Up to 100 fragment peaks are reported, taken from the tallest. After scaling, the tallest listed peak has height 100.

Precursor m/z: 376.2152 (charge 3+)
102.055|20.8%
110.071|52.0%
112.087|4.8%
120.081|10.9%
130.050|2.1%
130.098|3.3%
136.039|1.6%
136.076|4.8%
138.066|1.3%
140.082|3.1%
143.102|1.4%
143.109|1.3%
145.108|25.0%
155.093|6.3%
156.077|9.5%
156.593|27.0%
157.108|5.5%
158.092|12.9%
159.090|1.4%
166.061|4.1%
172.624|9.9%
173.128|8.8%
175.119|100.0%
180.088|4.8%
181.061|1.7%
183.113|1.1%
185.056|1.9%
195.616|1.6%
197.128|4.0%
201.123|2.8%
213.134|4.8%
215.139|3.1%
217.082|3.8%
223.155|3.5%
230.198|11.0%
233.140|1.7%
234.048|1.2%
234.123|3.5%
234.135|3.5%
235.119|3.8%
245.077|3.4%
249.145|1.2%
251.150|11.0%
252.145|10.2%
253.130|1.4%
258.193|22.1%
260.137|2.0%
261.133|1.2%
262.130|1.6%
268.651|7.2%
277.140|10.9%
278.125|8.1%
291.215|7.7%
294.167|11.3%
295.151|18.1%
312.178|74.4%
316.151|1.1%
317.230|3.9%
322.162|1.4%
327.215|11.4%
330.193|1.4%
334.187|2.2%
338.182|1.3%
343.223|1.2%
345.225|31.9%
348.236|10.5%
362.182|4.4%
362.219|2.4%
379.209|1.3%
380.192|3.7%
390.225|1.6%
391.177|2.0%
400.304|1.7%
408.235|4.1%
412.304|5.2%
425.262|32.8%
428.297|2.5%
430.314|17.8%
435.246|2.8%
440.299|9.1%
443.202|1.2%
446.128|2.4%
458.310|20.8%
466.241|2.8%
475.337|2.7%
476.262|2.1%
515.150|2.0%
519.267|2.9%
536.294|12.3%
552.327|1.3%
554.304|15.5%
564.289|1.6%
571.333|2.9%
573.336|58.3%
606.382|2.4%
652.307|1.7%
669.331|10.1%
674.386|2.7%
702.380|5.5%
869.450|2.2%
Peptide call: (+144.10)-LSLDELHR (99%)
Modified residues: an iTRAQ 4-plex tag on the N-terminus; Matched intensity: 78%; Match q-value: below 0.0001; Protein match: Sodium/potassium-transporting ATPase subunit alpha-1 (Atp1a1, Q8VDN2); Protein positions: 46-53; Organism: Mus musculus
Interpreted peaks: y1 (175.119), y2 (312.178), y2^2+ (156.593), y3 (425.262), y3^2+ (213.134), y4 (554.304), y5 (669.331), y7 (869.450), b1 (258.193), b2 (345.225), b3 (458.310), b4 (573.336), b5 (702.380), y1-H2O (157.108), y1-NH3 (158.092), y2-H2O (294.167), y2-NH3 (295.151), y3-NH3 (408.235), y4-H2O (536.294), y4-H2O^2+ (268.651), y5-NH3 (652.307), b2-H2O (327.215), b3-H2O (440.299), a1 (230.198), a2 (317.230), a3 (430.314), a5 (674.386), SL-CO internal (173.128), SL-H2O internal (183.113), SL internal (201.123), DE-CO internal (217.082), LH-CO internal (223.155), DE internal (245.077), LH internal (251.150), SLD internal (316.151), ELH-H2O internal (362.182), ELH internal (380.192), E immonium (102.055), H immonium (110.071), R-NH3 immonium (112.087), cleaved tag (145.108)

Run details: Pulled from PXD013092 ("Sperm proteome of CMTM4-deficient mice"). Source species: Mus musculus. Recorded for this sample: material: sperm; itraq mix: Cmtm4 knockout and wild type. Enzymatic digestion was performed using trypsin. The peptides were measured on Q Exactive.